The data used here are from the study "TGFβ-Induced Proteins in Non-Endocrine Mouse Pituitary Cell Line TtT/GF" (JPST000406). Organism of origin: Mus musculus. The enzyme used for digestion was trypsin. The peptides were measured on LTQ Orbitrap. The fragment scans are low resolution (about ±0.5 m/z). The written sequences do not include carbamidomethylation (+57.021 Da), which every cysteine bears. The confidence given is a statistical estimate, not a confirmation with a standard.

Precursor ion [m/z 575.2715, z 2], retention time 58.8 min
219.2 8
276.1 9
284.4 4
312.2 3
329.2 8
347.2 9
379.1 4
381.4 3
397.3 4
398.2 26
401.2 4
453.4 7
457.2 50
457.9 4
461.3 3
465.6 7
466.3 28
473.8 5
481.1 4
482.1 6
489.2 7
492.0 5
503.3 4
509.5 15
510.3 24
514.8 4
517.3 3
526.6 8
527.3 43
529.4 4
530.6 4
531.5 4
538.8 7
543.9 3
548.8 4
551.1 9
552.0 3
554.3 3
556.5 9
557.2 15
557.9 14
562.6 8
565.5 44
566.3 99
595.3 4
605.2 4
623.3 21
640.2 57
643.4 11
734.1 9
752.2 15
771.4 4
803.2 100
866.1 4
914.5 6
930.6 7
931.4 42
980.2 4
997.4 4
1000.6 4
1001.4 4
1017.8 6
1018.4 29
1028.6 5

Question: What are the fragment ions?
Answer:
- 398.2: y3+
- 527.3: y4+
- 640.2: y5+
- 803.2: y6+
- 931.4: y7+
- 466.3: y7++
- 1018.4: y8+
- 219.2: b2+
- 347.2: b3+
- 623.3: b5+
- 752.2: b6+
- 997.4: b8+
- 914.5: y7-NH3+
- 457.2: y7-H2O++
- 1000.6: y8-H2O+
- 1001.4: y8-NH3+
- 329.2: b3-H2O+
- 605.2: b5-H2O+
- 595.3: a5+
- 510.3: b4+ or y4-NH3+
- 566.3: parent-H2O++

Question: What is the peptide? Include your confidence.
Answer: MSQYLENMK(+6.02) (very strong)

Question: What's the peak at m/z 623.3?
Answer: The signal at m/z 623.3 corresponds to b5+, namely the first 5 residues (MSQYL), charge 1+.

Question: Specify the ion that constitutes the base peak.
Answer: m/z 803.2 is due to y6+, that is, the last 6 residues (YLENMK), charge 1+.

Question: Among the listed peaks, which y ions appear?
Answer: y3, y4, y5, y6, y7 and y8.

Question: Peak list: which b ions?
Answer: b2, b3, b5, b6 and b8.